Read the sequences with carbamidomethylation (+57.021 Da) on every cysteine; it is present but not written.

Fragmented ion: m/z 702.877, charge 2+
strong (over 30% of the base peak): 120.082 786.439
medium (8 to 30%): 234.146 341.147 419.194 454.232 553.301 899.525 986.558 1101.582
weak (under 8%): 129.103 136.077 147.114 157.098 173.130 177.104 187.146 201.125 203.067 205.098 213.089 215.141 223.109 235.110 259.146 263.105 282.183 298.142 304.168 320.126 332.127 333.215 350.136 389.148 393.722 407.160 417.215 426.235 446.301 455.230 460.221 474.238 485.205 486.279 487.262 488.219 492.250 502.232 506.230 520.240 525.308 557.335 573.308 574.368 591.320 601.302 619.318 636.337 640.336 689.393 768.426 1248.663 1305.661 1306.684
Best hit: VGFDSLPDQLVSK
Posterior probability: 99%
Competing matches: nothing close
Modifications: none; Monoisotopic mass: 1403.7296 Da; Protein match: Septin-8 (SEPTIN8, Q92599); Organism: Homo sapiens; Precursor neutral mass: 1403.739 Da; Order taken from the database: none
Labelled peaks: F immonium (120.082), a2 (129.103), y1 (147.114), b2 (157.098), SL-CO internal (173.130), GF-CO internal (177.104), SL internal (201.125), DS internal (203.067), GF internal (205.098), PD internal (213.089), y2 (234.146), FD-CO internal (235.110), FD internal (263.105), b3 (304.168), GFD internal (320.126), FDS-H2O internal (332.127), y3 (333.215), PDQ internal (341.147), FDS internal (350.136), y7^2+ (393.722), GFDS internal (407.160), b4 (419.194), y4 (446.301), LPDQ internal (454.232), b5-H2O (488.219), b5 (506.230), PDQLV internal (553.301), y5-NH3 (557.335), y5 (574.368), a6 (591.320), b6-H2O (601.302), b6 (619.318), PDQLVS internal (640.336), y6 (689.393), y7-H2O (768.426), y7 (786.439), y8 (899.525), y9 (986.558), y10 (1101.582), y11 (1248.663), y12 (1305.661)

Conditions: Organism(s): Homo sapiens. The fragments were produced by HCD.